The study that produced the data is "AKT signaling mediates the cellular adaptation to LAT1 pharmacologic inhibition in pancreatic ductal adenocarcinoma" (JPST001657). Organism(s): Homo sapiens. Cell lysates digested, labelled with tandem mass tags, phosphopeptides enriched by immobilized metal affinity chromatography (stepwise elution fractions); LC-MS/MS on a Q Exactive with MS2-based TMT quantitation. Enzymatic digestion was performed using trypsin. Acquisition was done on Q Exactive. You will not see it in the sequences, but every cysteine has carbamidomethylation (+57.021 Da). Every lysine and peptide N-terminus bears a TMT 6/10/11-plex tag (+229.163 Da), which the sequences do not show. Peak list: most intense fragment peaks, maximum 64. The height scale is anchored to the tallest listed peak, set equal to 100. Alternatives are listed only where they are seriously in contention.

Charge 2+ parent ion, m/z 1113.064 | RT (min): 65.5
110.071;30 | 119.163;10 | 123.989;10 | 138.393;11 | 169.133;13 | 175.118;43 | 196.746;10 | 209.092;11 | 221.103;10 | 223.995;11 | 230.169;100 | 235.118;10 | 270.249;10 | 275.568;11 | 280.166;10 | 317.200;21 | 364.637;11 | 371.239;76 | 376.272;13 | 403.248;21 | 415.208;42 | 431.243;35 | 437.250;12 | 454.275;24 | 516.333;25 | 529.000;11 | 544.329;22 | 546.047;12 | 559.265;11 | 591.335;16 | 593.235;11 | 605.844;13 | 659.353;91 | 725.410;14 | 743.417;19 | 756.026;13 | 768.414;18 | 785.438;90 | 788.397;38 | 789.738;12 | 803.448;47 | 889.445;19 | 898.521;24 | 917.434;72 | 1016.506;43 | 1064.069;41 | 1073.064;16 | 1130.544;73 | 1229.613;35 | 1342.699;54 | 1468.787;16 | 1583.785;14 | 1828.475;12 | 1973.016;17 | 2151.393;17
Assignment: SNLDEEVNVIPPHT(ph)PVR - 0.99
Formula: C91[13C]4H155N25[15N]O33P
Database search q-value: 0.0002
From protein: Retinoblastoma-associated protein (RB1, P06400)
Observed mass: 2224.113 Da
Residues the ladder does not order: P11-T14, P15-V16
Peak annotations: H immonium = 110.071, y1 = 175.118, cleaved tag = 230.169, int PH = 235.118, b1 = 317.200, y3 = 371.239, a2 = 403.248, b2 = 431.243, y4-H3PO4 = 454.275, a3 = 516.333, b3 = 544.329, y5-H3PO4 = 591.335, b4 = 659.353, y7-H3PO4 = 785.438, b5 = 788.397, a6 = 889.445, y8-H3PO4 = 898.521, b6 = 917.434, b7 = 1016.506, parent-H3PO4(2+) = 1064.069, b8 = 1130.544, b9 = 1229.613, b10 = 1342.699, y13-H3PO4 = 1468.787